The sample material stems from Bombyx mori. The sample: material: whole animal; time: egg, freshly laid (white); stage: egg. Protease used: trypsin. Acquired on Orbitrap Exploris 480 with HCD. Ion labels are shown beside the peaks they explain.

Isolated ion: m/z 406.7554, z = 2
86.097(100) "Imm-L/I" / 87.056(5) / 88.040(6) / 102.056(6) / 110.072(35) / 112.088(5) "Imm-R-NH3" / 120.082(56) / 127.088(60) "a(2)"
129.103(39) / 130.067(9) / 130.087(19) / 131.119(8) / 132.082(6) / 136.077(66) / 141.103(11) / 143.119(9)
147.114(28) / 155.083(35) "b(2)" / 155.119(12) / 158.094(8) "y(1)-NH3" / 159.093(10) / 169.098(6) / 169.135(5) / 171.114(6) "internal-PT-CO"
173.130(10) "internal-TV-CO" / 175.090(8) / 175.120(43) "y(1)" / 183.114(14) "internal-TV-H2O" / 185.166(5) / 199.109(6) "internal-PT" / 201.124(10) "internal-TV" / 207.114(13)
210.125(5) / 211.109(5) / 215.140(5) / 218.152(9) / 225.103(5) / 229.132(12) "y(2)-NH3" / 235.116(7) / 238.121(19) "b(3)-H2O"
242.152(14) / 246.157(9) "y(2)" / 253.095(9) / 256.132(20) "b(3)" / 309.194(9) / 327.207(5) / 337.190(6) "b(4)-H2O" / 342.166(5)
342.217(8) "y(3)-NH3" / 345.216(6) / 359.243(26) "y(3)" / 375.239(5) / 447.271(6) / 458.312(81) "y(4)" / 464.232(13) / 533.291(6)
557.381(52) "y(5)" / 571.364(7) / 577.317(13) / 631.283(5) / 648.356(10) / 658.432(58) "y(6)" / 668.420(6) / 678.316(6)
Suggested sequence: GPTVVLAR
Probability: 99%
Lower-ranked matches: n/a
Modified residues: none | Molecular formula: C36H65N11O10 | Monoisotopic mass: 811.4916 Da | Mass error: +5.7 ppm | Intensity explained: 53% | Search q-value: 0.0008